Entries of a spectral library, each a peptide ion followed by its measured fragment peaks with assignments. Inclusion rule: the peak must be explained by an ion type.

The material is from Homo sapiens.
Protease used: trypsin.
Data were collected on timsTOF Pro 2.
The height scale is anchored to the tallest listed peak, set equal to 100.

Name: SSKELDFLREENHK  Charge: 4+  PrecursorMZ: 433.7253
414.196 23 b4-H2O
454.241 5 y7-H2O++
463.247 6 y7++
527.771 12 y8-H2O++
528.267 23 b5-NH3
545.293 11 b5
660.314 13 b6
706.848 5 y11-NH3++
779.390 17 y12++
789.377 30 b7-H2O
794.405 12 y6-H2O
795.384 9 y6-NH3
812.403 6 y6
903.461 10 b8-NH3
925.481 7 y7
1072.546 72 y8
1169.573 35 y9-H2O
1187.580 64 y9
1283.631 24 y10-NH3
1411.689 41 y11-H2O
1429.704 100 y11
1644.816 54 y13
Certainty: almost certain